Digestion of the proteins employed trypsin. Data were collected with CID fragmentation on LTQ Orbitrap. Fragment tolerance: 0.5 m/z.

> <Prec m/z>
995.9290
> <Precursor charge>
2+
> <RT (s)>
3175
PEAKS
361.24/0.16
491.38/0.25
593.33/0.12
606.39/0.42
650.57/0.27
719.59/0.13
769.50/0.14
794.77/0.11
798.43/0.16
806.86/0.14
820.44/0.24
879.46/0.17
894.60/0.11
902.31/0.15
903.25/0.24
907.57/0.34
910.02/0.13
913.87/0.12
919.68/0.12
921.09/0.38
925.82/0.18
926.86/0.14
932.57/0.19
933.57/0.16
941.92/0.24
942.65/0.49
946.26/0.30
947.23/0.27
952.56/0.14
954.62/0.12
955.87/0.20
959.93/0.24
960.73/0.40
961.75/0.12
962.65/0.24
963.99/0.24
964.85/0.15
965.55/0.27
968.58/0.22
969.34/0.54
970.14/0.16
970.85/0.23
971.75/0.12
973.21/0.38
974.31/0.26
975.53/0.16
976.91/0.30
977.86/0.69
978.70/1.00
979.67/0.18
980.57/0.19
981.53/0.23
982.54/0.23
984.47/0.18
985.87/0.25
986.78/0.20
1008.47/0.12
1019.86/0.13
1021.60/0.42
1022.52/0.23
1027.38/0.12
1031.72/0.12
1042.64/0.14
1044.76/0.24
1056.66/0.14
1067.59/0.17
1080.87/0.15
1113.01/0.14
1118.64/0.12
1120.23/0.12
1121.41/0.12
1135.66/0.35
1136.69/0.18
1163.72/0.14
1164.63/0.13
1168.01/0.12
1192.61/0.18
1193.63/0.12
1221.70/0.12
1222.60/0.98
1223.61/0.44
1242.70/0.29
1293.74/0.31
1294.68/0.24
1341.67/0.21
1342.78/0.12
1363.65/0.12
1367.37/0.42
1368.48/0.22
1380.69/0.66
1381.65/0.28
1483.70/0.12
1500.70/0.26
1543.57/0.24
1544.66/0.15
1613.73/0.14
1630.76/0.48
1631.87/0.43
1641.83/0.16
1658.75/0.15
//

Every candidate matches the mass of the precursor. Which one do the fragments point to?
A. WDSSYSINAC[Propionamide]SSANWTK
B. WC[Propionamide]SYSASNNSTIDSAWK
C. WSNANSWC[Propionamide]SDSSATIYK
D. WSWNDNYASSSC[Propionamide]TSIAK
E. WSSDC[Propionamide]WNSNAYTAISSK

Choice B, WC[Propionamide]SYSASNNSTIDSAWK. How many b and y ions does each candidate match? 1 for A, 18 for B, 4 for C, 2 for D and 9 for E.

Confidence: 0.90
Assigned peaks:
b2: 361.24
y4: 491.38
b4-H2O: 593.33
y5: 606.39
y6: 719.59
b6: 769.50
y7: 820.44
y8: 907.57
y9: 1021.60
y9 M+1: 1022.52
y10-NH3: 1118.64
y10: 1135.66
y10 M+1: 1136.69
y11: 1222.60
y11 M+1: 1223.61
y12: 1293.74
y12 M+1: 1294.68
y13: 1380.69
y13 M+1: 1381.65
b13-NH3: 1483.70
b13: 1500.70
y15: 1630.76
y15 M+1: 1631.87
b15: 1658.75